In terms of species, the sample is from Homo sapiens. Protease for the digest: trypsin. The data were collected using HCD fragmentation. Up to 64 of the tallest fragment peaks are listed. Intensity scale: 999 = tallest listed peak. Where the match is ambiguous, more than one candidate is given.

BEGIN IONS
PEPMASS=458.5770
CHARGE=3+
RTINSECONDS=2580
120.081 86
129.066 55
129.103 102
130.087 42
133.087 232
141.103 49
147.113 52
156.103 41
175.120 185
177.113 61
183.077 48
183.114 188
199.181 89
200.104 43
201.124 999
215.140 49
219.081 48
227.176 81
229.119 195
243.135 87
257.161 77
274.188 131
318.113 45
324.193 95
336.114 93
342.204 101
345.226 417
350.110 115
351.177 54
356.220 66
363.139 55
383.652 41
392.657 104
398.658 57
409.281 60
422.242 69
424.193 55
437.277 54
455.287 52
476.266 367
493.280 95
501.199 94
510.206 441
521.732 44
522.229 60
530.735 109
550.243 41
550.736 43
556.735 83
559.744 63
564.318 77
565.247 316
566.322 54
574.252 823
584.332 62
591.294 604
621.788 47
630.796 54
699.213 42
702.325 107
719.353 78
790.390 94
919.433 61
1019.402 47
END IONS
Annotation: 175.12: y1 | 199.18: int LL-CO | 200.10: int AQ | 201.12: a2 | 215.14: int LE-CO | 227.18: int LL | 229.12: b2 | 243.14: int LE | 257.16: y2-NH3 | 274.19: y2 | 318.11: int DMA | 324.19: b3-H2O | 342.20: b3 | 345.23: y3 | 351.18: y6-H2O²⁺ | 356.22: int LLE | 437.28: b4-H2O | 455.29: b4 | 476.27: y4 | 566.32: b5-H2O | 584.33: b5 | 591.29: y5 | 702.33: y6-NH3 | 719.35: y6 | 790.39: y7 | 919.43: y8
Best match: EVLLEAQDMAVR
Certainty: 0.99
PTMs: none | Chemical formula: C58H100N16O20S | Monoisotopic mass: 1372.7021 Da | Mass error: +5.2 ppm | Cleavages seen: 10 of 11 | Order not shown by the fragments: E1-V2